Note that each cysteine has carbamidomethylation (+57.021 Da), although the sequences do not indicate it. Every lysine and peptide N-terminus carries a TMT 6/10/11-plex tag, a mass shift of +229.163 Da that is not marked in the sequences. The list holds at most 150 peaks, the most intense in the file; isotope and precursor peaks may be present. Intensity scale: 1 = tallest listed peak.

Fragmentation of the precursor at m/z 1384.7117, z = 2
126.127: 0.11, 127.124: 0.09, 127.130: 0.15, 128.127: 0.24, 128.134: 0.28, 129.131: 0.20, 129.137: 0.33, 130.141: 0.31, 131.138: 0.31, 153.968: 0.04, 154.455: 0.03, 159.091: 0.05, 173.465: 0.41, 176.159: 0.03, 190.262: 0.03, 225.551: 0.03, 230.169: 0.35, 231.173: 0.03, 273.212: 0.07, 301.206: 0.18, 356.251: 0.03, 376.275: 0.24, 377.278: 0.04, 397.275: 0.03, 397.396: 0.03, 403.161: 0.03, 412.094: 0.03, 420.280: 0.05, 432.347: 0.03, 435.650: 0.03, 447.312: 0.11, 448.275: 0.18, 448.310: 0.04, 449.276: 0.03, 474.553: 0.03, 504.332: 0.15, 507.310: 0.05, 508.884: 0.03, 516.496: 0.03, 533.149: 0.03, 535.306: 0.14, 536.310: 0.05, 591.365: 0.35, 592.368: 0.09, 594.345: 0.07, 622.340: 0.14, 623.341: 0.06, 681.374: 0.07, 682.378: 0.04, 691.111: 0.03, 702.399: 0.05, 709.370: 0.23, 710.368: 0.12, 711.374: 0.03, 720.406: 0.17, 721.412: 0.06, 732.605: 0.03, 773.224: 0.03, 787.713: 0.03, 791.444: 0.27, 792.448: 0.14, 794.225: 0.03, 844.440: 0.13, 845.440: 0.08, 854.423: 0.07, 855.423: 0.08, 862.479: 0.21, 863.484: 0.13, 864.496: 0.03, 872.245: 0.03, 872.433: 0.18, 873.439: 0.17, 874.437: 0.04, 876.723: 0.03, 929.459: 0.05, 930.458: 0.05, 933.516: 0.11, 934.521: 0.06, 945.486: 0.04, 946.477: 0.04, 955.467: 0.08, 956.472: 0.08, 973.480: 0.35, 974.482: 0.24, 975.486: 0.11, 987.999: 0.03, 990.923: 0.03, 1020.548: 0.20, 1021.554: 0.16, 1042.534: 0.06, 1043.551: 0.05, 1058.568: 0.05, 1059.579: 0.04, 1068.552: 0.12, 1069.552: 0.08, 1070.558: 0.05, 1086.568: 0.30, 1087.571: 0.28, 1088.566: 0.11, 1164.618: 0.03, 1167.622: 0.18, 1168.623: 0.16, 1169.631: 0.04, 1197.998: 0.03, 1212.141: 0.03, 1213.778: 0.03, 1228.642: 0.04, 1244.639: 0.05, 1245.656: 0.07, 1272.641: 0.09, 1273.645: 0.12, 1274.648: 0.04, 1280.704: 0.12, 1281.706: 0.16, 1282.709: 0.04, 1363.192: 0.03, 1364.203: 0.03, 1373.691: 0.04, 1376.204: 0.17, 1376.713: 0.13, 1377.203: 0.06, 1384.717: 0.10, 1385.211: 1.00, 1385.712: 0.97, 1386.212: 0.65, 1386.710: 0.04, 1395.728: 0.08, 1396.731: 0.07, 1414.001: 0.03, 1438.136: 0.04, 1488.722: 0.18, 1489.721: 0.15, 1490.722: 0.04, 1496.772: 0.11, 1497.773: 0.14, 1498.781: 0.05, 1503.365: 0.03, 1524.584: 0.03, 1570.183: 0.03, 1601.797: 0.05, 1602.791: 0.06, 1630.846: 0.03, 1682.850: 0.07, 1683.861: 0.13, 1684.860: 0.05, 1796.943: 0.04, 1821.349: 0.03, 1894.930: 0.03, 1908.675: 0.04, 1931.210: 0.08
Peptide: AFSSSYTLWTDIFSAAAESGAK
Chance of being right: 0.99
Lower-ranked matches: none
Mass error: -0.8 ppm | Bond coverage: 21 of 21 | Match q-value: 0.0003 | Protein: Homoserine dehydrogenase (CTHT_0043810, G0S8X8) | Position in protein: 122-143 | Taxon: Chaetomium thermophilum | Order not fixed by the main ion series: none
What each peak is: 126.127 reporter, 127.124 reporter, 127.130 reporter, 128.127 reporter, 128.134 reporter, 129.131 reporter, 129.137 reporter, 130.141 reporter, 131.138 reporter, 159.091 imm W, 230.169 intact tag, 231.173 intact tag 13C, 273.212 a1+, 301.206 b1+, 376.275 y1+, 377.278 y1+ 13C, 403.161 internal WTD, 420.280 a2+, 447.312 y2+, 448.275 b2+, 449.276 b2+ 13C, 504.332 y3+, 507.310 a3+, 535.306 b3+, 536.310 b3+ 13C, 591.365 y4+, 592.368 y4+ 13C, 594.345 a4+, 622.340 b4+, 623.341 b4+ 13C, 681.374 a5+, 682.378 a5+ 13C, 702.399 y5-H2O+, 709.370 b5+, 710.368 b5+ 13C, 711.374 b5+ 13C2, 720.406 y5+, 721.412 y5+ 13C, 791.444 y6+, 792.448 y6+ 13C, 844.440 a6+, 845.440 a6+ 13C, 854.423 b6-H2O+, 862.479 y7+, 863.484 y7+ 13C, 872.433 b6+, 873.439 b6+ 13C, 874.437 b6+ 13C2, 933.516 y8+, 934.521 y8+ 13C, 945.486 a7+, 955.467 b7-H2O+, 956.472 b7-H2O+ 13C, 973.480 b7+, 974.482 b7+ 13C, 975.486 b7+ 13C2, 1020.548 y9+, 1021.554 y9+ 13C, 1058.568 a8+, 1059.579 a8+ 13C, 1068.552 b8-H2O+, 1069.552 b8-H2O+ 13C, 1070.558 b8-H2O+ 13C2, 1086.568 b8+, 1087.571 b8+ 13C, 1088.566 b8+ 13C2, 1167.622 y10+, 1168.623 y10+ 13C, 1169.631 y10+ 13C2, 1272.641 b9+, 1273.645 b9+ 13C, 1274.648 b9+ 13C2, 1280.704 y11+, 1281.706 y11+ 13C, 1282.709 y11+ 13C2, 1373.691 b10+, 1376.204 precursor-NH3++, 1376.713 precursor-NH3++ 13C, 1377.203 precursor-NH3++ 13C2, 1384.717 precursor++, 1395.728 y12+, 1396.731 y12+ 13C, 1488.722 b11+, 1489.721 b11+ 13C, 1490.722 b11+ 13C2, 1496.772 y13+, 1497.773 y13+ 13C, 1498.781 y13+ 13C2, 1601.797 b12+, 1602.791 b12+ 13C, 1682.850 y14+, 1683.861 y14+ 13C, 1684.860 y14+ 13C2

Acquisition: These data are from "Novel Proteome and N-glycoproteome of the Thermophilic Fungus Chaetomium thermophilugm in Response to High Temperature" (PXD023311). Sample species: Thermochaetoides thermophila. Sample details: strain: CGMCC 3.17990; material: mycelium; medium: CCM medium; time: 3 days growth; temperature: 30, 50 and 55 °C mixed in one TMT set; fraction: 18. The proteins underwent trypsin digestion. Run on Q Exactive Plus, fragmented with HCD.